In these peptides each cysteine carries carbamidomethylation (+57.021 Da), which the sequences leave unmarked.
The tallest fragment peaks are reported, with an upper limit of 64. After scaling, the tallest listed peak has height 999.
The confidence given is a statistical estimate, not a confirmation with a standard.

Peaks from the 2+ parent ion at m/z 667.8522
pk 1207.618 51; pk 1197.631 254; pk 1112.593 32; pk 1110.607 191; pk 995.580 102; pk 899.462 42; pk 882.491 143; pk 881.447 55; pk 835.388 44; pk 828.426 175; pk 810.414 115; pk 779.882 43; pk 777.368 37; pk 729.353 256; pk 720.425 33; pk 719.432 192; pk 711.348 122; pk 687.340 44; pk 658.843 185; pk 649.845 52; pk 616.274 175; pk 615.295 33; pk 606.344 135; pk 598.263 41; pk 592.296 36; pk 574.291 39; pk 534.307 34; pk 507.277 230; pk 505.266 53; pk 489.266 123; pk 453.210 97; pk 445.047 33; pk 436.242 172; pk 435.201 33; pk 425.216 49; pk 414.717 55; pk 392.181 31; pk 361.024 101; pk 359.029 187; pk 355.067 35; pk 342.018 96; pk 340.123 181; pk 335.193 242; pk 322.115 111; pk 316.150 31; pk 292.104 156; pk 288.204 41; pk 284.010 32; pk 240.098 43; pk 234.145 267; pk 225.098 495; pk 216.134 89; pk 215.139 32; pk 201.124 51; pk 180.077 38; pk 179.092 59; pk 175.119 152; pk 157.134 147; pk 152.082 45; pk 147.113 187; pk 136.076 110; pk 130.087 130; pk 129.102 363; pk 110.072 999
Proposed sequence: HSN[+0.9840]LYLVATTSK
Posterior probability: 99%
Calculated monoisotopic mass: 1333.6878 Da
Precursor mass error: +1.5 ppm
Protein match: AP-1 complex subunit mu-2 (AP1M2, Q9Y6Q5)
Protein positions: 62-73
Protein's organism: Homo sapiens
Neutral mass: 1333.690 Da
Ions assigned:
immonium H 110.072
y1-H2O 129.102
y1-NH3 130.087
immonium Y 136.076
y1 147.113
y2-H2O 216.134
b2 225.098
y2 234.145
int. SN[+0.9840]L 316.150
b3-H2O 322.115
y3 335.193
b3 340.123
int. N[+0.9840]LY 392.181
b7^2+ 414.717
a4 425.216
b4-H2O 435.201
y4 436.242
b4 453.210
y5-H2O 489.266
int. N[+0.9840]LYL 505.266
y5 507.277
b5-H2O 598.263
y6 606.344
b5 616.274
parent-H2O^2+ 658.843
b6-H2O 711.348
y7 719.432
b6 729.353
b7-H2O 810.414
b7 828.426
b8-H2O 881.447
y8 882.491
b8 899.462
y9 995.580
y10 1110.607
y11 1197.631

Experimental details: Species sampled: Homo sapiens. Digestion of the proteins employed trypsin. Tandem mass spectra were obtained by HCD.